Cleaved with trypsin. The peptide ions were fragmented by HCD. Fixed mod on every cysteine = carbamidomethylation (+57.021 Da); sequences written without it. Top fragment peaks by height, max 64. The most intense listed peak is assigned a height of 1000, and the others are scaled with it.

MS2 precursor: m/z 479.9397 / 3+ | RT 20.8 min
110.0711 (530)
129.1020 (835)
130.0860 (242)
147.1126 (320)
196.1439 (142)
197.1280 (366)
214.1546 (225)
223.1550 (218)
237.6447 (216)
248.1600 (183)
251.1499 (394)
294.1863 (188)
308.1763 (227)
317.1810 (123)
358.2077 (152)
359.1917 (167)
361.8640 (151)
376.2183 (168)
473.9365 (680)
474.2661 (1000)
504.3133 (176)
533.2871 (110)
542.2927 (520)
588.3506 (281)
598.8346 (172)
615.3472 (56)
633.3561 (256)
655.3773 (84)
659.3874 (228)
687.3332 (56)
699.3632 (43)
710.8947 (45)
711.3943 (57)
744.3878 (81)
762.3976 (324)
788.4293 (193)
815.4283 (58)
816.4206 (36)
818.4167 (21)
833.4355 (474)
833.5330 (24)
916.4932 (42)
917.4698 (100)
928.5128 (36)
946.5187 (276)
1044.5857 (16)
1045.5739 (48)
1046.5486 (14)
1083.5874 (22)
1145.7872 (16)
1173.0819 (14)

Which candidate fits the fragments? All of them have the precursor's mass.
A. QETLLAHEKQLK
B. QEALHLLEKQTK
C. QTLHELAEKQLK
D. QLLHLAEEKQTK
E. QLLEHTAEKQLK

D. Totals of matched b and y ions: 2 for A, 7 for B, 2 for C, 13 for D and 5 for E.

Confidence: confident
Assigned peaks: 474.2661 (p-NH3+++), 129.1020 (y1-H2O+), 473.9365 (p-H2O+++), 110.0711 (imm H), 542.2927 (y9++), 833.4355 (y7+), 251.1499 (internal LH), 762.3976 (y6+), 147.1126 (y1+), 588.3506 (b5-NH3+), 946.5187 (y8+), 633.3561 (y5+), 130.0860 (y1-NH3+), 659.3874 (b6-NH3+), 308.1763 (y5-H2O++), 214.1546 (a2+), 223.1550 (internal LH-CO), 237.6447 (b4-H2O++), 788.4293 (b7-NH3+), 294.1863 (b5-H2O++), 248.1600 (y2+), 504.3133 (y4+), 598.8346 (y10++), 376.2183 (y3+), 359.1917 (y3-NH3+), 358.2077 (y3-H2O+), 361.8640 (y9+++), 317.1810 (y5++), 533.2871 (y9-H2O++), 917.4698 (b8-NH3+), 655.3773 (y11++), 744.3878 (y6-H2O+), 815.4283 (y7-H2O+), 615.3472 (y5-H2O+), 1045.5739 (b9-NH3+), 916.4932 (b8-H2O+), 928.5128 (y8-H2O+), 1083.5874 (y9+), 1044.5857 (b9-H2O+)